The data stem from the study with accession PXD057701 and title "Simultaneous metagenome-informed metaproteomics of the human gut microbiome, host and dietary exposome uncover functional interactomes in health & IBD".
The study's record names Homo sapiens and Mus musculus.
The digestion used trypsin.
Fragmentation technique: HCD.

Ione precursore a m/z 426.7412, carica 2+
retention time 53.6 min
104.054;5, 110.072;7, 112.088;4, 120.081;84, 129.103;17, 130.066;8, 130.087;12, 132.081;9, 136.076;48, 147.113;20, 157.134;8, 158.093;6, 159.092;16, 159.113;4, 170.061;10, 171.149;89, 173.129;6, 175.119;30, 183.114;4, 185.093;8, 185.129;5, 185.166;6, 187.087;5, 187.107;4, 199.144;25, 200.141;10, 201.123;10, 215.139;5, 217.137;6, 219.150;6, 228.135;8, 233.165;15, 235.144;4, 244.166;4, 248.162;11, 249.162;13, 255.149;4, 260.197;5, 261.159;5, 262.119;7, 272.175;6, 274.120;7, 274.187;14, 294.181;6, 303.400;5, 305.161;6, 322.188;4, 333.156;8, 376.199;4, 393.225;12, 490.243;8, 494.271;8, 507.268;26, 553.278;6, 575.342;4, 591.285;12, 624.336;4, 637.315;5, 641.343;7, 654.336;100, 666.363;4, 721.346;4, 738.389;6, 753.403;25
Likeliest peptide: VVFNAFR (prob. 0.99)
Modifications: none
Elemental formula: C41H61N11O9
Calculated mass: 851.4654 Da
Precursor mass error: +2.9 ppm
Organism: Mus musculus
Fragment ions:
| m/z | ion |
|---|---|
| 654.336 | y5 |
| 171.149 | a2 |
| 120.081 | F immonium |
| 175.119 | y1 |
| 507.268 | y4 |
| 753.403 | y6 |
| 199.144 | b2 |
| 393.225 | y3 |
| 490.243 | y4-NH3 |
| 333.156 | internal-FNA |
| 262.119 | internal-FN |
| 158.093 | y1-NH3 |
| 305.161 | y2-NH3 |
| 637.315 | y5-NH3 |
| 322.188 | y2 |
| 376.199 | y3-NH3 |
| 112.088 | R-NH3 immonium |